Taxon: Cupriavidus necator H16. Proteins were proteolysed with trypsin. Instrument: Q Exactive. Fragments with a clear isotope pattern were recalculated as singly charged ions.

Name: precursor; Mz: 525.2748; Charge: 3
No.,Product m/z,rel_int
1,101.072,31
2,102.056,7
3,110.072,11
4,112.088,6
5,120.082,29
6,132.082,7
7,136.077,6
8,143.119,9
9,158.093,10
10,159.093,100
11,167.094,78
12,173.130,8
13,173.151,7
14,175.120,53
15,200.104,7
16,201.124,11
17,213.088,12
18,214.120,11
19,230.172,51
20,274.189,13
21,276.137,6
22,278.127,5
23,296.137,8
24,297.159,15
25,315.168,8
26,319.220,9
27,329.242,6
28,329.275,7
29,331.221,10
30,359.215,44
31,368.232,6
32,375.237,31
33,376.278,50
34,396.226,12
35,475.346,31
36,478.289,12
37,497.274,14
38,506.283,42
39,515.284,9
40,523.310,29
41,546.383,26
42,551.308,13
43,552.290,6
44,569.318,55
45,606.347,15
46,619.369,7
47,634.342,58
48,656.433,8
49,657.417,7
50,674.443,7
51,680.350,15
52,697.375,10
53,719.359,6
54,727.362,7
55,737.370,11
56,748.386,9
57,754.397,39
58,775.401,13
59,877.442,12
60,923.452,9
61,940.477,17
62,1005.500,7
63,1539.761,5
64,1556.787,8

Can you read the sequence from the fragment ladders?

Since the precursor at m/z 525.2748 has charge 3+, its neutral mass is 1572.803 Da.

Stepping through the y ions from the C-terminus, beginning from water plus a proton (19.018):
y1 175.120: +156.102 = R
y2 274.189: +99.069 = V
y3 375.237: +101.048 = T
y4 569.318: +194.081 = H(+57.02)
y5 697.375: +128.057 = Q
y6 754.397: +57.022 = G
y7 940.477: +186.080 = W
Remainder from the last y ion to MH+: 633.33 = unidentified residues

b series, read from the N-terminus, starting from a proton (1.007):
b1 359.215: +358.208 = E with the terminal +229.16
b2 506.283: +147.068 = F
b3 634.342: +128.059 = Q
b5 877.442: +243.100 = a gap (could be D + Q, or E + N, or G + W, in either order)
b6 1005.500: +128.058 = Q

Result: (tmt)-EFQWGQH(cam)TVR, 1572.800 Da (calculated).

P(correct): 90%
Identified fragments: {"y1": 175.120, "y2": 274.189, "y3": 375.237, "y4": 569.318, "y5": 697.375, "y6": 754.397, "y7": 940.477, "b1": 359.215, "b2": 506.283, "b3": 634.342, "b5": 877.442, "b6": 1005.500, "y1-NH3": 158.093, "y4-H2O": 551.308, "y4-NH3": 552.290, "y5-NH3": 680.350, "y6-NH3": 737.370, "y7-NH3": 923.452, "a1": 331.221, "a2": 478.289, "a3": 606.347, "int(TV-CO)": 173.130, "int(TV)": 201.124, "int(FQ)": 276.137, "int(H(cam)T-H2O)": 278.127, "int(H(cam)T)": 296.137, "immonium Q": 101.072, "immonium E": 102.056, "immonium H": 110.072, "immonium R-NH3": 112.088, "immonium F": 120.082, "immonium W": 159.093, "tag ion": 230.172}